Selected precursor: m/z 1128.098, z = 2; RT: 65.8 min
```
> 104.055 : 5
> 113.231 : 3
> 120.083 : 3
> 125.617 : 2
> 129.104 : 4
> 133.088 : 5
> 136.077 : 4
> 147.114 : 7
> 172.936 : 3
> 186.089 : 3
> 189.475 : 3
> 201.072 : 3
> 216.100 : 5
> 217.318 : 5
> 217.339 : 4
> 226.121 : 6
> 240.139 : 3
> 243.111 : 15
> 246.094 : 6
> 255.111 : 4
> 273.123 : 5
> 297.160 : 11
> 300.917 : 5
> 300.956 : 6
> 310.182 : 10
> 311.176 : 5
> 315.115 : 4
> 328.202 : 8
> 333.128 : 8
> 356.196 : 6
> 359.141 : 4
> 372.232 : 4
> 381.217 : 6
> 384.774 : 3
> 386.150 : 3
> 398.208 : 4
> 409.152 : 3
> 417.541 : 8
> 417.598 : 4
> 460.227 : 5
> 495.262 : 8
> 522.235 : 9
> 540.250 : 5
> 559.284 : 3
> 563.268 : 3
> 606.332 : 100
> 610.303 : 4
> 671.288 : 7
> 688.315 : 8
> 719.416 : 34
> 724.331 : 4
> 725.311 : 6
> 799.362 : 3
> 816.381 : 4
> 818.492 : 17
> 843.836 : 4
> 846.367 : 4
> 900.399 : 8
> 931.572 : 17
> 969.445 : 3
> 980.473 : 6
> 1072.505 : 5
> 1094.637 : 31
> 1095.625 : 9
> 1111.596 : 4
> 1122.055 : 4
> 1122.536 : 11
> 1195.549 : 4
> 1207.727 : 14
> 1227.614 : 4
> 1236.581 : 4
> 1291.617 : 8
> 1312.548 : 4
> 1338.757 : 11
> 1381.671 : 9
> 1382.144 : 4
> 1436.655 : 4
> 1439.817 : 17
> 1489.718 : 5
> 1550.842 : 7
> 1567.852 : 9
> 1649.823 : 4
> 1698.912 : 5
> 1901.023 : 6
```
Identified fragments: Imm-M 104.06, y1-H2O 129.10, Imm-Y 136.08, y1 147.11, b2 186.09, int PQ 226.12, b3 243.11, int NM 246.09, int PQA 297.16, y2 310.18, int SNM-H2O 315.12, a4 328.20, int SNM 333.13, b4 356.20, y3 381.22, int PQAY 460.23, b6-NH3 540.25, y5 606.33, b7-NH3 671.29, b7 688.32, y6 719.42, b8 816.38, y7 818.49, b9-NH3 900.40, y8 931.57, y9 1094.64, y10 1207.73, y11 1338.76, y12 1439.82, y13-NH3 1550.84, y14 1698.91
Possible peptides:
#1 ANGLSNMQTMIYIVLPQAYK	99%
Elemental formula: C101H163N25O29S2
Theoretical neutral mass: 2254.1490 Da
Share of listed intensity explained: 61%
Backbone bonds with an ion: 16 of 19
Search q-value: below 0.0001
From protein: Amino acid ABC transporter permease (C122C_1640, A0A9Q3SVM0)
Residues: 127-146
Organism: Leuconostoc gasicomitatum
Measured neutral mass: 2254.181 Da
Stretches of unproven order: A1-N2, S5-N6, P16-Q17

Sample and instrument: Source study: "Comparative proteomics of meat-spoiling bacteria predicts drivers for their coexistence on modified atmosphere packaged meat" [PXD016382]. Recorded for this sample: material: bacterial cells; medium: meat simulation medium; time: exponential growth phase. Proteins were subjected to digestion with trypsin. For these measurements the instrument was Q Exactive HF-X and fragmentation was done by HCD.